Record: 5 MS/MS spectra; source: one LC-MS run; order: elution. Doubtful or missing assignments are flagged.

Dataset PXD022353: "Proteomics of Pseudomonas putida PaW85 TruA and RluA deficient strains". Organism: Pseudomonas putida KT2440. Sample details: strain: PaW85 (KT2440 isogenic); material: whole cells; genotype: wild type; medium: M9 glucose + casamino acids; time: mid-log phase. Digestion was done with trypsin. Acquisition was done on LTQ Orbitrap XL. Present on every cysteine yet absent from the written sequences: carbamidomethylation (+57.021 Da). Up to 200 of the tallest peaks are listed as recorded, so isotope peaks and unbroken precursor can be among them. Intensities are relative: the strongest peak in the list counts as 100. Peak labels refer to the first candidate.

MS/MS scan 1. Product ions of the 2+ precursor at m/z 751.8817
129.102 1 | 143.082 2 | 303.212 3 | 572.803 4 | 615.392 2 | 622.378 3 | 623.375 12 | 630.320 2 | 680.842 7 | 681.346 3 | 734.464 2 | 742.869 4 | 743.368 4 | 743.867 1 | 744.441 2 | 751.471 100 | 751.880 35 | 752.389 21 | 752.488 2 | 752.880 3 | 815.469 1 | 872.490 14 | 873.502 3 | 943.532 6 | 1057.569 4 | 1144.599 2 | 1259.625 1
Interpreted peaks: [(303.212, "y2 +RK"), (615.392, "y5 +QAI"), (744.441, "y6 +E"), (815.469, "y7 +A"), (872.490, "y8 +G"), (943.532, "y9 +A"), (1057.569, "y10 +N"), (1144.599, "y11 +S"), (572.803, "y11²⁺"), (1259.625, "y12 +D"), (630.320, "y12²⁺"), (680.842, "y13²⁺ +T"), (143.082, "b2 +AA"), (129.102, "y1-H2O"), (742.869, "precursor-H2O²⁺"), (743.368, "precursor-NH3²⁺"), (751.880, "precursor²⁺"), (681.346, "y13²⁺ iso1"), (743.867, "precursor-NH3²⁺ iso1"), (752.389, "precursor²⁺ iso1")]
Sequence: AATDSNAGAEQAIRK
How sure: 99%
Close rivals: -
Mods: none
Mass error: +0.2 ppm
Order not fixed by the main ion series: Q11-I13, R14-K15

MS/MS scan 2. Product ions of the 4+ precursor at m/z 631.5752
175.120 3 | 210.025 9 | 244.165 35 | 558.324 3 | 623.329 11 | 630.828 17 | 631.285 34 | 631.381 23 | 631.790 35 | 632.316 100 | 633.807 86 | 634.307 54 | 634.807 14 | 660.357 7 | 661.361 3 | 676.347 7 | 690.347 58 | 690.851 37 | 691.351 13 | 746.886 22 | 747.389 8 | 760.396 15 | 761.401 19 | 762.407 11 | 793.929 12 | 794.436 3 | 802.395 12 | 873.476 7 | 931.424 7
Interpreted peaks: [(244.165, "y2 +PK"), (558.324, "y6"), (802.395, "y8 +DE"), (931.424, "y9 +E"), (633.807, "b11²⁺"), (690.347, "b12²⁺ +L"), (746.886, "b13²⁺ +I"), (634.307, "b11²⁺ iso1"), (634.807, "b11²⁺ iso2"), (690.851, "b12²⁺ iso1"), (691.351, "b12²⁺ iso2"), (747.389, "b13²⁺ iso1")]
Sequence: VRSEVNEHTVDLIVEDEGSGIPK via the M+1 peak
How sure: 90%
Close rivals: -
Mods: none
Order not fixed by the main ion series: V1-D11, D16-E17, G18-I21, P22-K23

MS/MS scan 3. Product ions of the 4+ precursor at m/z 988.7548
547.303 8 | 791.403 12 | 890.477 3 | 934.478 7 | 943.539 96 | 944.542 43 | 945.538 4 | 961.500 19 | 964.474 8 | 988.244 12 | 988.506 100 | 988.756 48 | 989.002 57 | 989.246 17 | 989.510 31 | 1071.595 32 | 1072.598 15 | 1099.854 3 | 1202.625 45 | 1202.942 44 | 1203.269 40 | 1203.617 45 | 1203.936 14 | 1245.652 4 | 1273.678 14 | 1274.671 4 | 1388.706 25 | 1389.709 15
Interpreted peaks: [(1273.678, "y11"), (1388.706, "y12 +D"), (988.756, "precursor⁴⁺"), (989.002, "precursor⁴⁺ iso1"), (989.246, "precursor⁴⁺ iso2"), (1274.671, "y11 iso1"), (1389.709, "y12 iso1")]
Sequence: QFIASADGQLGEFTKPLGAYLDQLDGLTEWVLEQAK
How sure: 50%
Close rivals: TDKPIVVVGSMRPGTAMSADGMLNLYNAVAVASDKQSR via the M+2 peak (confidence 5%)

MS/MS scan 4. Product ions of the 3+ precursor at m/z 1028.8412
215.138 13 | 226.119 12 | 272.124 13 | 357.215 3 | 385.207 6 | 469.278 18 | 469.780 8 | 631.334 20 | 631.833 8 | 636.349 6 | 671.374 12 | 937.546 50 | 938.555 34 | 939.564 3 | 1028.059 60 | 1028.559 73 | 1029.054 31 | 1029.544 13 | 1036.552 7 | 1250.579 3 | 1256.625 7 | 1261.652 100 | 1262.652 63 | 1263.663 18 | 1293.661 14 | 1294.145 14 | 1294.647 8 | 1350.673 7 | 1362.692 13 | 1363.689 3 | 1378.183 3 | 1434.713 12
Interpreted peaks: [(636.349, "y6"), (1036.552, "y10"), (1261.652, "y12 +PQ"), (631.334, "y12²⁺"), (1362.692, "y13 +T"), (1250.579, "b12"), (215.138, "int. TL"), (226.119, "int. PQ"), (272.124, "int. VDG"), (631.833, "y12²⁺ iso1"), (1262.652, "y12 iso1"), (1263.663, "y12 iso2"), (1363.689, "y13 iso1")]
Sequence: MPGYVSTLASGWVDGQATPQVSDVAAGYVR via the M+2 peak
How sure: 60%
Close rivals: -

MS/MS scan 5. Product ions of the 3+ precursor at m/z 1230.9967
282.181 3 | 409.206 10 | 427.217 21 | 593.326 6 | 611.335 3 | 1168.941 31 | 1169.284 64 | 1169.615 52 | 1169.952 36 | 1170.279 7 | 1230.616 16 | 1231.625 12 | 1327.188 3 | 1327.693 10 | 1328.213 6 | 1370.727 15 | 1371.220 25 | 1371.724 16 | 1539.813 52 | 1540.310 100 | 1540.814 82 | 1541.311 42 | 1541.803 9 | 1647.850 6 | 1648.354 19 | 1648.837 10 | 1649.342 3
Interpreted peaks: [(1327.188, "y26²⁺"), (1370.727, "y27²⁺ +S"), (1539.813, "y30²⁺ +PLQ"), (1647.850, "y32²⁺ +SE"), (1168.941, "y34³⁺ +PL"), (282.181, "b3 +LAP"), (611.335, "b6 +LSE"), (593.326, "b6-H2O"), (427.217, "int. PLSE"), (1169.284, "y34³⁺ iso1"), (1169.615, "y34³⁺ iso2"), (1169.952, "y34³⁺ iso3"), (1327.693, "y26²⁺ iso1"), (1371.220, "y27²⁺ iso1"), (1371.724, "y27²⁺ iso2"), (1540.310, "y30²⁺ iso1"), (1540.814, "y30²⁺ iso2"), (1541.311, "y30²⁺ iso3"), (1648.354, "y32²⁺ iso1")]
Sequence: LAPLSEPLQSGSTVEIVSAPGARPNPAWLNFVVSGK via the M+2 peak
How sure: 60%
Close rivals: -